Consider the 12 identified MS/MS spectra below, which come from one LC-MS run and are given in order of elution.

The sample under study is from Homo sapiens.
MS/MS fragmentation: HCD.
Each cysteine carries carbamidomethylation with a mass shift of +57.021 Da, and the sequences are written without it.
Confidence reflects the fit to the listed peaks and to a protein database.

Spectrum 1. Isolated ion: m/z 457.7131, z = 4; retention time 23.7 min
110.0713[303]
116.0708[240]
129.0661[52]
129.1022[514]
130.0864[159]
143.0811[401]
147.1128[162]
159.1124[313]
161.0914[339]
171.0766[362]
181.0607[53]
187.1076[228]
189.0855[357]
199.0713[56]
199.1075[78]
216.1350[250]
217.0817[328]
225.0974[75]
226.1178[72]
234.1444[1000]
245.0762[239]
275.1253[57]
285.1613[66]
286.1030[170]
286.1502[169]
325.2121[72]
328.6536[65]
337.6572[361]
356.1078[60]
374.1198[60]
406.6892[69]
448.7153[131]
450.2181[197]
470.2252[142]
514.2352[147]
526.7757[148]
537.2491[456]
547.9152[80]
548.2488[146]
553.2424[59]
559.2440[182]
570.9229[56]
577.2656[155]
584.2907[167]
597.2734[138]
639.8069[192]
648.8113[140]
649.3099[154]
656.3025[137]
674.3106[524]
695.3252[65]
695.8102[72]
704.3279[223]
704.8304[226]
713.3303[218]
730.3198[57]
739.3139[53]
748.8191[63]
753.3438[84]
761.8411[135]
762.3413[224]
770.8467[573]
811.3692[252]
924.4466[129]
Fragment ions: imm. H 110.07, y1-H2O+ 129.10, y1-NH3+ 130.09, y1+ 147.11, a2+ 159.11, internal-ST-CO 161.09, internal-ST-H2O 171.08, b2+ 187.11, internal-ST 189.09, internal-TD-H2O 199.07, y2-H2O+ 216.14, internal-TD 217.08, internal-HS 225.10, y2+ 234.14, internal-DE 245.08, internal-HH 275.13, y6-H2O++ 328.65, y6++ 337.66, internal-DEE-H2O 356.11, internal-DEE 374.12, y4+ 450.22, y13+++ 514.24, y9++ 526.78, y5+ 537.25, y14+++ 547.92, y14+++ 13C 548.25, y10++ 584.29, y11-H2O++ 639.81, y11++ 648.81, y11++ 13C 649.31, y6-H2O+ 656.30, y6+ 674.31, y12-H2O++ 704.33, y12-H2O++ 13C 704.83, y12++ 713.33, y13-H2O++ 761.84, y13-NH3++ 762.34, y13++ 770.85, y7+ 811.37, y8+ 924.45
Proposed sequence: VSTDEEDKIHHSSESK, 99%
Elemental formula: C74H118N22O32
Precursor neutral mass: 1826.823 Da

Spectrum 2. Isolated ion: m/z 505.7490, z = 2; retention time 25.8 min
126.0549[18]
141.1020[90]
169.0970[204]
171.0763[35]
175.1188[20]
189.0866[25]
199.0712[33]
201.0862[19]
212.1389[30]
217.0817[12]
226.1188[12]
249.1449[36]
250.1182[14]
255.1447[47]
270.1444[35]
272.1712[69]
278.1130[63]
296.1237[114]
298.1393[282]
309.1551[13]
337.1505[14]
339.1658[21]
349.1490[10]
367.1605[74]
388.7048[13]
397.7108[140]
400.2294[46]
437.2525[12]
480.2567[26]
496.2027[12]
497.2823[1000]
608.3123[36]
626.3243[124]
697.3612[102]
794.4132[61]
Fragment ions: internal-PA-CO 141.10, internal-PA 169.10, y1+ 175.12, a2+ 189.09, b2-H2O+ 199.07, internal-AE 201.09, b2+ 217.08, internal-PGA 226.12, y5++ 249.14, y2-NH3+ 255.14, y2+ 272.17, b3-H2O+ 296.12, internal-PAE 298.14, b4-H2O+ 367.16, y8-H2O++ 388.70, y8++ 397.71, y4+ 400.23, y5-NH3+ 480.26, b5-H2O+ 496.20, y5+ 497.28, y6-H2O+ 608.31, y6+ 626.32, y7+ 697.36, y8+ 794.41
Proposed sequence: ESPAEPGAPR, 99%
Elemental formula: C42H67N13O16
Precursor neutral mass: 1009.483 Da

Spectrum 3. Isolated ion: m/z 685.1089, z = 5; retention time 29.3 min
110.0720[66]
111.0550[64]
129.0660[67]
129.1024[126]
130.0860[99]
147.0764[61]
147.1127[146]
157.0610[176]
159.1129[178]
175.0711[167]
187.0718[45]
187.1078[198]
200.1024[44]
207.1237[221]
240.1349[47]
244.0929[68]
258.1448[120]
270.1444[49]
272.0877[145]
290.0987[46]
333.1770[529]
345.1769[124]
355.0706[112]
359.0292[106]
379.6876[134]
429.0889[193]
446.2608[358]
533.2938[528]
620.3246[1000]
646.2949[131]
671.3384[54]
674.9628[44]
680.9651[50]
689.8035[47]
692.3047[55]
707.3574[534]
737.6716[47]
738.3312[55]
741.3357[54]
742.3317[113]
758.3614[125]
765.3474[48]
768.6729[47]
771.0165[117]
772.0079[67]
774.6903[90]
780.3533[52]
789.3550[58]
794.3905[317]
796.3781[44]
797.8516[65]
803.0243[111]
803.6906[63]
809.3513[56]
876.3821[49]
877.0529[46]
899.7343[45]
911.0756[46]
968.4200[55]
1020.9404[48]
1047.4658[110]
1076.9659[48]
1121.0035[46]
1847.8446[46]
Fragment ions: imm. H 110.07, y1-H2O+ 129.10, y1-NH3+ 130.09, internal-SS-CO 147.08, y1+ 147.11, internal-SS-H2O 157.06, a2+ 159.11, internal-SS 175.07, internal-GE 187.07, b2+ 187.11, internal-DQ 244.09, y2-H2O+ 258.14, b3-H2O+ 270.14, internal-SSD-H2O 272.09, internal-SSD 290.10, y3+ 333.18, y7-H2O++ 345.18, y4+ 446.26, y5+ 533.29, y6+ 620.32, b11++ 646.29, y7+ 707.36, y8+ 794.39, b14++ 797.85, b24+++ 876.38
Proposed sequence: VSTDEEDKIHHSSESKDDQGLSSDSSSSLGEK via the M+1 peak, 90%
Elemental formula: C136H218N40O63
Precursor neutral mass: 3420.508 Da (M+1 peak)

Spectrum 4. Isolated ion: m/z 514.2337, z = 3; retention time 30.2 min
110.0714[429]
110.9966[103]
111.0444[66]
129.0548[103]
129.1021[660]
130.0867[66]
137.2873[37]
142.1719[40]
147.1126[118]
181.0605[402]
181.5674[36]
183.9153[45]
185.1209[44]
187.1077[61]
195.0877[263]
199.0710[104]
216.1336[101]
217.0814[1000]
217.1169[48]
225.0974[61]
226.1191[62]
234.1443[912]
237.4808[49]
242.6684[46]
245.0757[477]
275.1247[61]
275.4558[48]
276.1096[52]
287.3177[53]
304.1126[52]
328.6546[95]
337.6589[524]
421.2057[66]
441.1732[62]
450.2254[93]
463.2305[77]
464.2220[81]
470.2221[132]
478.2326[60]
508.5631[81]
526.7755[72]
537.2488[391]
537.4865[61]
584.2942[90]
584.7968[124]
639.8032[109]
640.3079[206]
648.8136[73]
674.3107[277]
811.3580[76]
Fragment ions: imm. H 110.07, y1-H2O+ 129.10, y1-NH3+ 130.09, y1+ 147.11, y2-H2O+ 216.13, a2+ 217.08, y2-NH3+ 217.12, internal-HS 225.10, y2+ 234.14, b2+ 245.08, internal-HH 275.12, internal-SSE 304.11, y6-H2O++ 328.65, y6++ 337.66, internal-HSSE 441.17, y4+ 450.23, prec-NH3+++ 508.56, y9++ 526.78, y5+ 537.25, y10++ 584.29, y10++ 13C 584.80, y11-H2O++ 639.80, y11-NH3++ 640.31, y11++ 648.81, y6+ 674.31, y7+ 811.36
Proposed sequence: DEEDKIHHSSESK, 99%
Elemental formula: C62H97N19O27
Precursor neutral mass: 1539.679 Da

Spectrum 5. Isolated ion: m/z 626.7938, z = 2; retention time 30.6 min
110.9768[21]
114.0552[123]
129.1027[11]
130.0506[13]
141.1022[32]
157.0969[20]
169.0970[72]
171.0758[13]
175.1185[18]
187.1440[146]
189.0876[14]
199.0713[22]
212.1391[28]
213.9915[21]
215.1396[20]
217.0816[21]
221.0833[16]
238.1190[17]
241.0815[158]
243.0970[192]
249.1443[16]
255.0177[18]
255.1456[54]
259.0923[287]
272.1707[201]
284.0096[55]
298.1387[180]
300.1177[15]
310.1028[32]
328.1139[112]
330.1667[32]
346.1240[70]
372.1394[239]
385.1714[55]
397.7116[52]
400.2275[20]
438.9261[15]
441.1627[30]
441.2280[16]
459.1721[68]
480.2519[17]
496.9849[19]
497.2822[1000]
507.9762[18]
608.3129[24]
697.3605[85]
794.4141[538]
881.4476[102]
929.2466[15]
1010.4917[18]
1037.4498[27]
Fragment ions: b1+ 114.06, internal-PA-CO 141.10, internal-PA 169.10, y1+ 175.12, internal-ES-CO 189.09, internal-ES-H2O 199.07, internal-ES 217.08, internal-EE-H2O 241.08, b2+ 243.10, y2-NH3+ 255.15, internal-EE 259.09, y2+ 272.17, internal-PAE 298.14, internal-EES-H2O 328.11, internal-EES 346.12, b3+ 372.14, internal-ESPA 385.17, y8++ 397.71, y4+ 400.23, b4-H2O+ 441.16, y9++ 441.23, b4+ 459.17, y5-NH3+ 480.25, y5+ 497.28, y6-H2O+ 608.31, y7+ 697.36, y8+ 794.41, y9+ 881.45, y10+ 1010.49
Proposed sequence: (+42.01)-AEESPAEPGAPR, 99%
Elemental formula: C52H81N15O21
Precursor neutral mass: 1251.573 Da

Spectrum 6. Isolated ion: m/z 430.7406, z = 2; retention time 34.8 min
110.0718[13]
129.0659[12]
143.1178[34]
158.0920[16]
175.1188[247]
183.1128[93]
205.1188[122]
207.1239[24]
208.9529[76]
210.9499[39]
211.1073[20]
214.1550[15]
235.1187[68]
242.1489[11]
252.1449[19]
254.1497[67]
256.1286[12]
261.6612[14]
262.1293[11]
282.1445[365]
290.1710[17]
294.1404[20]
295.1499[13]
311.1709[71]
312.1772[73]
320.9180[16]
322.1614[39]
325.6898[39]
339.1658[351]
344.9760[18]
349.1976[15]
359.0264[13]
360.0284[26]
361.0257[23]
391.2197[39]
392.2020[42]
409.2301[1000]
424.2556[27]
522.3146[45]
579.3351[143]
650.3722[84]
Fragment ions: imm. H 110.07, internal-AG 129.07, y1-NH3+ 158.09, y1+ 175.12, a2+ 183.11, internal-PH-CO 207.12, b2+ 211.11, internal-PH 235.12, internal-AGL 242.15, a3+ 254.15, y4++ 261.66, b3+ 282.14, y5++ 290.17, y2-NH3+ 295.15, a4+ 311.17, y2+ 312.18, y6++ 325.69, b4+ 339.17, y3-H2O+ 391.22, y3-NH3+ 392.20, y3+ 409.23, y4+ 522.31, y5+ 579.34, y6+ 650.37
Proposed sequence: (-17.03)-QVAGLPHR, 99%
Elemental formula: C38H61N13O10
Precursor neutral mass: 859.467 Da

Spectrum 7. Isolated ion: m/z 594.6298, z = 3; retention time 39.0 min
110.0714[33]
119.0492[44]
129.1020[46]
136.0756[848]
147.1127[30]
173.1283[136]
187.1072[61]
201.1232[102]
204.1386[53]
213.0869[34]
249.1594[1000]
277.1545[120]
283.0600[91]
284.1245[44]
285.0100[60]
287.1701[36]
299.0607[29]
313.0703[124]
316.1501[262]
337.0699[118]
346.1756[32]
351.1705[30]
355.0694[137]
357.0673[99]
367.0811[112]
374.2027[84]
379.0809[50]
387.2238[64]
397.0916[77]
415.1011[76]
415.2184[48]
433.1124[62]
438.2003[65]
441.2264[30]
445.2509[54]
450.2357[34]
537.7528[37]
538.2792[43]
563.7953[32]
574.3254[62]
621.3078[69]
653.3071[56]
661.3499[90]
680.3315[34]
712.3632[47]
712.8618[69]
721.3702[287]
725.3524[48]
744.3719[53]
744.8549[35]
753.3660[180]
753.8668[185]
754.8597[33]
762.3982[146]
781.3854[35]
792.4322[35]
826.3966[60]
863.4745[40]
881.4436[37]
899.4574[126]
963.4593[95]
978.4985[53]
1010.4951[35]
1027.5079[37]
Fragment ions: imm. H 110.07, y1-H2O+ 129.10, imm. Y 136.08, y1+ 147.11, internal-IS-CO 173.13, internal-IS 201.12, a2+ 249.16, b2+ 277.15, y3-CH4SO+ 287.17, internal-SLD 316.15, b3-H2O+ 346.18, y3+ 351.17, y4-CH4SO+ 374.20, internal-SLDV 415.22, y4+ 438.20, y10-NH3++ 537.75, y12-CH4SO++ 621.31, y12++ 653.31, y7-CH4SO+ 661.35, y14-CH4SO++ 721.37, y7+ 725.35, y14-NH3++ 744.85, y14++ 753.37, y14++ 13C 753.87, y8-CH4SO+ 762.40, y8+ 826.40, y9-CH4SO+ 899.46, y9+ 963.46
Proposed sequence: YISLDVQHTSSISGM(+15.99)K, 99%
Elemental formula: C76H124N20O27S
Precursor neutral mass: 1780.868 Da

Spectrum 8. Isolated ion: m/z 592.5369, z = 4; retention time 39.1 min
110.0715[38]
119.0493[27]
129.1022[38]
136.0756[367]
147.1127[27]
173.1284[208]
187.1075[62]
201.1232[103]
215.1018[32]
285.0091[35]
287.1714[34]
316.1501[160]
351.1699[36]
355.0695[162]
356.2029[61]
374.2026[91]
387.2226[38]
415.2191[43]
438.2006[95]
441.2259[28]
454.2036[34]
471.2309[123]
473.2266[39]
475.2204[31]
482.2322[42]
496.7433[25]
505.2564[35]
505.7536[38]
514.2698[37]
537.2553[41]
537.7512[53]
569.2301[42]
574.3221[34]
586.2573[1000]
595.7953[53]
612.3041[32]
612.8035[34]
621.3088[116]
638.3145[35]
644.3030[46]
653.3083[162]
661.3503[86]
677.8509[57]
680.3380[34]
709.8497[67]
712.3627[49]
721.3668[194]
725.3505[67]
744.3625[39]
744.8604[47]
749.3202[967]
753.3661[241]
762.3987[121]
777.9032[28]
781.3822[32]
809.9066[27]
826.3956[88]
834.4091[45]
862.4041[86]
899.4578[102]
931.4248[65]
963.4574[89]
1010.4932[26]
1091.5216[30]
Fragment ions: imm. H 110.07, y1-H2O+ 129.10, imm. Y 136.08, y1+ 147.11, internal-IS-CO 173.13, internal-DV-CO 187.11, internal-IS 201.12, internal-DV 215.10, y3-CH4SO+ 287.17, internal-SLD 316.15, y3+ 351.17, b3+ 356.20, y4-CH4SO+ 374.20, internal-SLDV 415.22, y4+ 438.20, b4-NH3+ 454.20, b4+ 471.23, y9-H2O++ 473.23, b8++ 475.22, y9++ 482.23, y10-H2O++ 537.26, y10-NH3++ 537.75, b5-NH3+ 569.23, y6-CH4SO+ 574.32, b5+ 586.26, y11++ 595.80, y12-CH4SO++ 621.31, y6+ 638.31, y12-H2O++ 644.30, y12++ 653.31, y7-CH4SO+ 661.35, y13-CH4SO++ 677.85, y13++ 709.85, y14-CH4SO++ 721.37, y7+ 725.35, y14-H2O++ 744.36, y14-NH3++ 744.86, b6+ 749.32, y14++ 753.37, y8-CH4SO+ 762.40, y15++ 809.91, y8+ 826.40, a7+ 834.41, b7+ 862.40, y9-CH4SO+ 899.46, b8-H2O+ 931.42, y9+ 963.46, y10+ 1091.52
Proposed sequence: RAQDDYISLDVQHTSSISGM(+15.99)K, 99%
Elemental formula: C98H159N29O37S
Precursor neutral mass: 2366.118 Da

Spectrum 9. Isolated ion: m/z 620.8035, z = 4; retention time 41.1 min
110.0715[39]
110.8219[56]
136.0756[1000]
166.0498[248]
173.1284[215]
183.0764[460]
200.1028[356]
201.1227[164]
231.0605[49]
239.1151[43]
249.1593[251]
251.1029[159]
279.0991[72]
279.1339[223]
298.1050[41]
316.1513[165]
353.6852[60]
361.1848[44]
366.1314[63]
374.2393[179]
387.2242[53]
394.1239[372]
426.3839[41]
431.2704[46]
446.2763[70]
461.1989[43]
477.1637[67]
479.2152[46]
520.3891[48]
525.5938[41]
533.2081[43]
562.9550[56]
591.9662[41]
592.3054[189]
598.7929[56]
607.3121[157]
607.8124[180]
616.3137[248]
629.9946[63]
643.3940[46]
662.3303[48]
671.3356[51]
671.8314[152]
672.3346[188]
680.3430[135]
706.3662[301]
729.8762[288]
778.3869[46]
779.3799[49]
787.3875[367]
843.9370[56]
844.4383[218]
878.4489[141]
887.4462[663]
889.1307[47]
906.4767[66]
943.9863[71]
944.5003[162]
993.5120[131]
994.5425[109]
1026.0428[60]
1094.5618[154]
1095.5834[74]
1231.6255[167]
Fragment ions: imm. H 110.07, imm. Y 136.08, b2-NH3+ 183.08, b2+ 200.10, b3-NH3+ 298.11, internal-SLD 316.15, y14+++ 525.59, y16+++ 592.31, y11-H2O++ 607.81, prec-H2O++++ 616.31, y17+++ 629.99, y12-H2O++ 671.83, y12-NH3++ 672.33, b21+++ 778.39, y14-NH3++ 779.38, y15++ 844.44, b16++ 887.45, y17++ 944.50, y18++ 1026.04
Proposed sequence: AQDDYISLDVQHTSSISGMKRE, 90%
Elemental formula: C103H166N30O39S
Precursor neutral mass: 2479.185 Da

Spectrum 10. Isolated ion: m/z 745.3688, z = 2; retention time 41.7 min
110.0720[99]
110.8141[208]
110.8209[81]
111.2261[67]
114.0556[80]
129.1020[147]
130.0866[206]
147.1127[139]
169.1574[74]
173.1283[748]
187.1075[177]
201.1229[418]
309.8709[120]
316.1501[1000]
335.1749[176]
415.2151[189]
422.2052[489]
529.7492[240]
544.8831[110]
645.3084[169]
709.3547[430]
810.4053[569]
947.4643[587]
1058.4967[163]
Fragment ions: imm. H 110.07, y1-H2O+ 129.10, y1-NH3+ 130.09, y1+ 147.11, a2+ 173.13, b2+ 201.12, b3+ 316.15, y3+ 335.17, b4+ 415.22, y4+ 422.21, y10-NH3++ 529.75, y12++ 645.31, y7+ 709.35, y8+ 810.41, y9+ 947.46, y10-NH3+ 1058.50
Proposed sequence: SLDVQHTSSISGMK, 99%
Elemental formula: C61H104N18O23S
Precursor neutral mass: 1488.723 Da

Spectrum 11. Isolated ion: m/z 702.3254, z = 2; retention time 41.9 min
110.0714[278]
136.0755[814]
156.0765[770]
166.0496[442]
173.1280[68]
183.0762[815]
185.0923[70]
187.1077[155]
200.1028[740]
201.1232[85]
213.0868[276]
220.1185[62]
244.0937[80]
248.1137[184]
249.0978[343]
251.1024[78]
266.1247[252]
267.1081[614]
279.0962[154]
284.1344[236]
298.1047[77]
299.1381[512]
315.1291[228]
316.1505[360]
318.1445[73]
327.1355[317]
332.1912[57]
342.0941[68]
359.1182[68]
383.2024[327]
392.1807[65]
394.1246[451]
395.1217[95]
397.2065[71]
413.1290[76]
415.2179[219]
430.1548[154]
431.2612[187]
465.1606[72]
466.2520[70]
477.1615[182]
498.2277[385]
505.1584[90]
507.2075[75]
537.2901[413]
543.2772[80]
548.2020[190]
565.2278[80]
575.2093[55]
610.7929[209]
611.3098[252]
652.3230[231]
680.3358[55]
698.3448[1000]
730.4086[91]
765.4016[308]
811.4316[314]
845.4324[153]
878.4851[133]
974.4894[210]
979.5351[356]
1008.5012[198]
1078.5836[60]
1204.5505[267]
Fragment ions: imm. H 110.07, imm. Y 136.08, y1+ 156.08, internal-IS-CO 173.13, b2-NH3+ 183.08, b2+ 200.10, internal-IS 201.12, internal-QD 244.09, internal-DY-CO 251.10, y2-H2O+ 266.12, y2-NH3+ 267.11, internal-DY 279.10, y2+ 284.13, b3-NH3+ 298.10, b3+ 315.13, internal-SLD 316.15, internal-QDD 359.12, y3+ 383.20, internal-DYI 392.18, internal-DDY 394.12, b4-NH3+ 413.13, internal-SLDV 415.22, b4+ 430.15, y4+ 498.23, internal-DDYI 507.21, b5-H2O+ 575.21, y5+ 611.31, y6-H2O+ 680.34, y6+ 698.34, y7+ 811.43, y8+ 974.49, y10+ 1204.55
Proposed sequence: AQDDYISLDVQH, 99%
Elemental formula: C60H90N16O23
Precursor neutral mass: 1402.636 Da

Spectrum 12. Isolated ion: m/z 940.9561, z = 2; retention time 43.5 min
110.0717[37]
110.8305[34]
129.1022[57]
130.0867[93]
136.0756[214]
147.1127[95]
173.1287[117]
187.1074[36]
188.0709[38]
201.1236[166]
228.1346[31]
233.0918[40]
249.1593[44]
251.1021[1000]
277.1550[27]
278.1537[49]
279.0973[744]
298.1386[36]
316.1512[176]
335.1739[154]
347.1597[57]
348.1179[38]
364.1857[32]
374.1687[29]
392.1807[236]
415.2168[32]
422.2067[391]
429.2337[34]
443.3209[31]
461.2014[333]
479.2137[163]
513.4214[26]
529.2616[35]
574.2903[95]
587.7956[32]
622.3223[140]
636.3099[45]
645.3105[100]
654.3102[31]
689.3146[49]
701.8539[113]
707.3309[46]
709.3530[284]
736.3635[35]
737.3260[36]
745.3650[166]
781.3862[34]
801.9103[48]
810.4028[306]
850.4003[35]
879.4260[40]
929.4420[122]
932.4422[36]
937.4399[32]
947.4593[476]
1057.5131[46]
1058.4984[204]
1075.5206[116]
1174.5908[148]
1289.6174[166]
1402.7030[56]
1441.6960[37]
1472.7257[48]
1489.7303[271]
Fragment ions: imm. H 110.07, y1-H2O+ 129.10, y1-NH3+ 130.09, imm. Y 136.08, y1+ 147.11, internal-IS-CO 173.13, internal-IS 201.12, internal-VQ 228.13, internal-YI-CO 249.16, a2+ 251.10, internal-YI 277.16, y2+ 278.15, b2+ 279.10, internal-SLD-H2O 298.14, internal-SLD 316.15, y3+ 335.17, a3+ 364.19, b3-H2O+ 374.17, b3+ 392.18, internal-SLDV 415.22, y4+ 422.21, internal-ISLD 429.23, b4-H2O+ 461.20, b4+ 479.21, y10-H2O++ 529.26, b5-H2O+ 574.29, y11++ 587.80, y6+ 622.32, y12-H2O++ 636.31, y12++ 645.31, b6-H2O+ 689.31, y13++ 701.85, b6+ 707.33, y7+ 709.35, y14-H2O++ 736.36, y14++ 745.37, y15++ 801.91, y8+ 810.40, y9-H2O+ 929.44, prec-NH3++ 932.44, y9+ 947.46, y10-H2O+ 1057.51, y10-NH3+ 1058.50, y10+ 1075.52, y11+ 1174.59, y12+ 1289.62, y13+ 1402.70, b13-H2O+ 1441.70, y14+ 1489.73
Proposed sequence: DYISLDVQHTSSISGMK, 99%
Elemental formula: C80H129N21O29S
Precursor neutral mass: 1879.898 Da